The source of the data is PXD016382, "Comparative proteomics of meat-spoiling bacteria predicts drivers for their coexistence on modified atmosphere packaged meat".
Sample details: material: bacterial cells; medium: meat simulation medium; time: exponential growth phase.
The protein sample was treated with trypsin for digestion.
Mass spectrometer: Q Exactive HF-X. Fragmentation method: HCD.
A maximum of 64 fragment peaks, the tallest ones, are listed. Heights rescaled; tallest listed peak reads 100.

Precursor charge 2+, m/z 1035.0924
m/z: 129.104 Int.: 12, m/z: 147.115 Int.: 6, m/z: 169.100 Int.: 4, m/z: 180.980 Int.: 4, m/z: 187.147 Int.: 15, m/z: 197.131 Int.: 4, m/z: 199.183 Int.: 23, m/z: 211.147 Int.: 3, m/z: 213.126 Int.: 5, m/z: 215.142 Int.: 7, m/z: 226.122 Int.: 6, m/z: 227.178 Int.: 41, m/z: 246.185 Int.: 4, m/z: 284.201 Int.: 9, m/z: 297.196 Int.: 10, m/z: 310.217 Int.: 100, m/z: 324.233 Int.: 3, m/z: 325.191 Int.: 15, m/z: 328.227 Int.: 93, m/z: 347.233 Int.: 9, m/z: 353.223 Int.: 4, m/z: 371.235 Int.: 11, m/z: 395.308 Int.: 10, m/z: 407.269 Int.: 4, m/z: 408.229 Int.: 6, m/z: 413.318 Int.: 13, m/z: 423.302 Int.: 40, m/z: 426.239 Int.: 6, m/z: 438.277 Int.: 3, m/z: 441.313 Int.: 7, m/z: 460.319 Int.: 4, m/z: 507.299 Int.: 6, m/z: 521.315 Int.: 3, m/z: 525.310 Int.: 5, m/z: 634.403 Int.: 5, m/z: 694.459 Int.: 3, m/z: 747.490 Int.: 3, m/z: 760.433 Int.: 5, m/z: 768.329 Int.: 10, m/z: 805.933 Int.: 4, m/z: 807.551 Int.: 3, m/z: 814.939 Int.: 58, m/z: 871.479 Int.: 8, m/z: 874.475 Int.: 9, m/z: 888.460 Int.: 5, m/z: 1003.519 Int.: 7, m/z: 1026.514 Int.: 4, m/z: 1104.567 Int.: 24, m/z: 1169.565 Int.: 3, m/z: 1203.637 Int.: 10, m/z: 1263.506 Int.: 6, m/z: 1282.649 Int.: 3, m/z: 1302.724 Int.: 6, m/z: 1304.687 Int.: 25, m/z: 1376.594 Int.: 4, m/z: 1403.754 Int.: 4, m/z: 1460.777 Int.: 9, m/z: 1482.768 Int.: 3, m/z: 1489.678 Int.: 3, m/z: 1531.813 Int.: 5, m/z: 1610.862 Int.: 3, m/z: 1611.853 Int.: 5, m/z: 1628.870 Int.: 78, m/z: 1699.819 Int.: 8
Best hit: IITIPAGVTVTENGNEITVK
Certainty: very strong
PTMs: none | Chemical formula: C91H157N23O31 | Monoisotopic mass: 2068.1416 Da | Precursor error: +13.8 ppm | Intensity explained: 82% | Organism: Carnobacterium maltaromaticum | Observed mass: 2068.170 Da
Matched peaks:
147.115: y(1)
246.185: y(2)
347.233: y(3)
460.319: y(4)
760.433: y(7)
874.475: y(8)
1003.519: y(9)
1104.567: y(10)
1203.637: y(11)
1304.687: y(12)
1403.754: y(13)
1460.777: y(14)
1531.813: y(15)
1628.870: y(16)
814.939: y(16)++
871.479: y(17)++
227.178: b(2)
328.227: b(3)
441.313: b(4)
129.104: y(1)-H2O
1610.862: y(16)-H2O
1611.853: y(16)-NH3
805.933: y(16)-H2O++
310.217: b(3)-H2O
423.302: b(4)-H2O
747.490: b(8)-H2O
199.183: a(2)
413.318: a(4)
169.100: internal PA
187.147: internal IT-CO
197.131: internal IT-H2O
211.147: internal IP
215.142: internal IT
226.122: internal PAG
325.191: internal PAGV
426.239: internal PAGVT
525.310: internal PAGVTV